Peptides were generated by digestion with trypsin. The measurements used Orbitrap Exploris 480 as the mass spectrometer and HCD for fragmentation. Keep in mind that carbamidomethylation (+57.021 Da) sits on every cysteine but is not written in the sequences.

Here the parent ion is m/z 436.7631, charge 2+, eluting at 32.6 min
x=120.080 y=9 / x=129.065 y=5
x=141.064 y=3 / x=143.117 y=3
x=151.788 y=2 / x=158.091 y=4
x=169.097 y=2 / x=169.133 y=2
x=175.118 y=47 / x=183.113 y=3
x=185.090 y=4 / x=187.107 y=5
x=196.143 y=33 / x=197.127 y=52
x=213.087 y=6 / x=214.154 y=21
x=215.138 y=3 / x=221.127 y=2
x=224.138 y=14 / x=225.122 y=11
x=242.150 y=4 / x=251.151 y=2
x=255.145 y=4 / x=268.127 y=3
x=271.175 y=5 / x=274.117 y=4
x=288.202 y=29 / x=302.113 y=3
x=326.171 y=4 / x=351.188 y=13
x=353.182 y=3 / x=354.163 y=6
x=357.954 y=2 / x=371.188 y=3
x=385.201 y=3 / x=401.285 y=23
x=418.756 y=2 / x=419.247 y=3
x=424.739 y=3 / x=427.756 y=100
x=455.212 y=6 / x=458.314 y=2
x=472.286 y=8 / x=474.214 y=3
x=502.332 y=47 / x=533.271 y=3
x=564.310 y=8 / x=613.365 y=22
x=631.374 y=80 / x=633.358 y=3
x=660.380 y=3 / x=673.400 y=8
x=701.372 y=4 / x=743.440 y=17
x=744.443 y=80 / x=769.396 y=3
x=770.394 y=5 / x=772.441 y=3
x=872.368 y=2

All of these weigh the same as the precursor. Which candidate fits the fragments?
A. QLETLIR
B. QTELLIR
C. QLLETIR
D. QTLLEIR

Option A: QLETLIR. Matches (b and y ions) = 7 for A, 3 for B, 4 for C and 2 for D.

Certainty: 99%
Peaks accounted for:
158.091	y1-NH3
175.118	y1
197.127	TL-H2O internal
214.154	a2
215.138	TL internal
224.138	b2-H2O
225.122	b2-NH3
242.150	b2
271.175	y2-NH3
288.202	y2
353.182	b3-H2O
354.163	b3-NH3
371.188	b3
401.285	y3
427.756	p-H2O 2+
455.212	b4-NH3
502.332	y4
613.365	y5-H2O
631.374	y5